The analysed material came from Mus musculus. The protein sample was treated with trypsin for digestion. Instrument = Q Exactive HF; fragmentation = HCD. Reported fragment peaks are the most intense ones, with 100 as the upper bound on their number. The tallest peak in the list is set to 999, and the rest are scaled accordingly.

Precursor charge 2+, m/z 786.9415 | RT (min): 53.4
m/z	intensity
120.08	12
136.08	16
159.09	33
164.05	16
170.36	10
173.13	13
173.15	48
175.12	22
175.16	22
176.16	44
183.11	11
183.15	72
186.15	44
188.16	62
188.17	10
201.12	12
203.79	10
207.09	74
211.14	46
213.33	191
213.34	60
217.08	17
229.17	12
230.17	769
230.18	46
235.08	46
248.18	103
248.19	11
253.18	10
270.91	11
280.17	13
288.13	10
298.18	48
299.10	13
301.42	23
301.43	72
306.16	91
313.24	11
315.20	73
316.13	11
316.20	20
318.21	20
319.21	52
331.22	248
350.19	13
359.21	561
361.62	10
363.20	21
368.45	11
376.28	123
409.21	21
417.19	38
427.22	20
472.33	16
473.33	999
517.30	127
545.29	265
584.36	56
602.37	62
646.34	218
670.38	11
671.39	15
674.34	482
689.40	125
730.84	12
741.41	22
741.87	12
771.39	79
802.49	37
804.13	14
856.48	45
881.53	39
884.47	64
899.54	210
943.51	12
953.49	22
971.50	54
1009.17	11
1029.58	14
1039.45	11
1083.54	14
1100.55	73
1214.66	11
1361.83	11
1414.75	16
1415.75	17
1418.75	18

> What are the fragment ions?
mz,ion
159.09,imm(W)
173.13,int LS-CO
183.11,int LS-H2O
183.15,int PL-CO
201.12,int LS
211.14,int PL
217.08,int SE
230.17,whole tag
280.17,int PLS-H2O
288.13,int WE-CO
298.18,int PLS
316.13,int WE
331.22,a1
359.21,b1
376.28,y1
427.22,int EPLS
473.33,y2
517.30,a2
545.29,b2
584.36,y3-H2O
602.37,y3
646.34,a3
671.39,y4-H2O
674.34,b3
689.40,y4
771.39,b4
802.49,y5
856.48,a5
881.53,y6-H2O
884.47,b5
899.54,y6
943.51,a6
953.49,b6-H2O
971.50,b6
1100.55,b7
1214.66,y8

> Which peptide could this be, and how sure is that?
(tmt)-EWEPLSEPK(tmt), almost certain